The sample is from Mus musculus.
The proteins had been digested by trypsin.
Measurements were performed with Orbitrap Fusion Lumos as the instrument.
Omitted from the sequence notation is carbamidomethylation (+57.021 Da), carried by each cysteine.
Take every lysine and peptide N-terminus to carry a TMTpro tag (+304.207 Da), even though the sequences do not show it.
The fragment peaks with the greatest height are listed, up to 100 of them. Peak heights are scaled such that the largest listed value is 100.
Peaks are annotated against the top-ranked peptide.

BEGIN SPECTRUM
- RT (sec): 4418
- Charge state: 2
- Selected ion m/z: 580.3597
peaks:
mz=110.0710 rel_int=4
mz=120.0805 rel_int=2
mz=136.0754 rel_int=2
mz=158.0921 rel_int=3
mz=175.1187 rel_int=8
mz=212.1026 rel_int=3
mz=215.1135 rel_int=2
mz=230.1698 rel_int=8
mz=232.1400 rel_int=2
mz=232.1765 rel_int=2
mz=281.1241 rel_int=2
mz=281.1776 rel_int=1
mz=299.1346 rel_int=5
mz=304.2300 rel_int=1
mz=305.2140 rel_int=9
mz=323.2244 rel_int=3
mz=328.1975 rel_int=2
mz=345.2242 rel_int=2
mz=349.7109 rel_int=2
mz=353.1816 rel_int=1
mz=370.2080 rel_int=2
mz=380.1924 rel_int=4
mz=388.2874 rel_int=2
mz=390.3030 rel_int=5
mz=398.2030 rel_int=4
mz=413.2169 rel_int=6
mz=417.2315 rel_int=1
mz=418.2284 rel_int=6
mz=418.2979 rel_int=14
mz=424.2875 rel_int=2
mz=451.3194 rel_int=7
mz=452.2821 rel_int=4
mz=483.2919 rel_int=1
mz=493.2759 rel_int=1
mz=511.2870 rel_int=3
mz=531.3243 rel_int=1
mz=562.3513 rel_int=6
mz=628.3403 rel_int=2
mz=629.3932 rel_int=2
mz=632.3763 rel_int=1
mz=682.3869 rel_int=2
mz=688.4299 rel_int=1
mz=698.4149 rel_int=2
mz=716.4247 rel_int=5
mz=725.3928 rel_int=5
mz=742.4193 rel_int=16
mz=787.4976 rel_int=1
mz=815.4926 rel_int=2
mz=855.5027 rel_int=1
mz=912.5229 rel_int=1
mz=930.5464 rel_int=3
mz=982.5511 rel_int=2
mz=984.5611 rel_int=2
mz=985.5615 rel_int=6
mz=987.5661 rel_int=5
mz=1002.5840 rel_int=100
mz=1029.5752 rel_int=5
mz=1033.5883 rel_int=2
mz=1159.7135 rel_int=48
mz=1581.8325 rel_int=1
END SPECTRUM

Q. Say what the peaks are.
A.
* 175.1187 = y1
* 232.1400 = y2
* 345.2242 = y3
* 531.3243 = y5
* 742.4193 = y7
* 418.2979 = b1
* 629.3932 = b3
* 716.4247 = b4
* 815.4926 = b5
* 158.0921 = y1-NH3
* 215.1135 = y2-NH3
* 328.1975 = y3-NH3
* 628.3403 = y6-NH3
* 725.3928 = y7-NH3
* 698.4149 = b4-H2O
* 390.3030 = a1
* 688.4299 = a4
* 787.4976 = a5
* 1159.7135 = parent
* 281.1241 = internal-PNS-H2O
* 299.1346 = internal-PNS
* 398.2030 = internal-PNSV
* 511.2870 = internal-PNSVL
* 305.2140 = intact tag

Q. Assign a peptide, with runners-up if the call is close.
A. LPNSVLGR - 99%

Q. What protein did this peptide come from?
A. EH domain-containing protein 2 (Ehd2, Q8BH64), residues 481 to 488.

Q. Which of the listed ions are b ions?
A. b1, b3, b4 and b5.

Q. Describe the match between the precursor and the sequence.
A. The theoretical value, m/z 580.3595, yields a relative error of +0.3 ppm.

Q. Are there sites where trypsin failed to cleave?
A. Zero missed sites.